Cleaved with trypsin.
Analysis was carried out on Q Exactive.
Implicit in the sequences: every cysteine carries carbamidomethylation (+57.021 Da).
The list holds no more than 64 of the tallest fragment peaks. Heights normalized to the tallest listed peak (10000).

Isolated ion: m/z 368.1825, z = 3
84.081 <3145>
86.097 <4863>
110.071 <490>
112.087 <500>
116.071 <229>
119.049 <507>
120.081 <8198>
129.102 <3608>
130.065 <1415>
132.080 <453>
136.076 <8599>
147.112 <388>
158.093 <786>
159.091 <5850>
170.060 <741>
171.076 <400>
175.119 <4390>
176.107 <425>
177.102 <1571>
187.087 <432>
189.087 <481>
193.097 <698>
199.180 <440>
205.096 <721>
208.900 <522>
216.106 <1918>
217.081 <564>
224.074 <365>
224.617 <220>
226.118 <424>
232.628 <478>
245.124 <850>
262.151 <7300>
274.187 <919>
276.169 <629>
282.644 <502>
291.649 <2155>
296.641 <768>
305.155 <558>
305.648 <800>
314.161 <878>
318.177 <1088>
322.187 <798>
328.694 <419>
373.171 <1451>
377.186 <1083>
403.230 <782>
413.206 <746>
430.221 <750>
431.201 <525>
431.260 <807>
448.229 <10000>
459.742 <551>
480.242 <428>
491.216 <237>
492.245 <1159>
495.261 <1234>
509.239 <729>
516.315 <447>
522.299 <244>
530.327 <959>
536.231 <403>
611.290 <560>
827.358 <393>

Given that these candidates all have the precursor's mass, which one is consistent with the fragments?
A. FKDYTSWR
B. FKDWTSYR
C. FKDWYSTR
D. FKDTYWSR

It is D, FKDTYWSR. For the b and y ions, the match counts are 5 for A, 3 for B, 3 for C and 8 for D.

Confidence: high, 98%
Labelled peaks:
- 84.081: immonium K-NH3
- 112.087: immonium R-NH3
- 120.081: immonium F
- 136.076: immonium Y
- 158.093: y1-NH3
- 159.091: immonium W
- 175.119: y1
- 189.087: int DT-CO
- 216.106: y3-NH3(2+)
- 217.081: int DT
- 224.617: y3(2+)
- 245.124: y2-NH3
- 262.151: y2
- 276.169: b2
- 430.221: y3-H2O
- 431.201: y3-NH3
- 448.229: y3
- 492.245: b4
- 611.290: y4
- 827.358: y6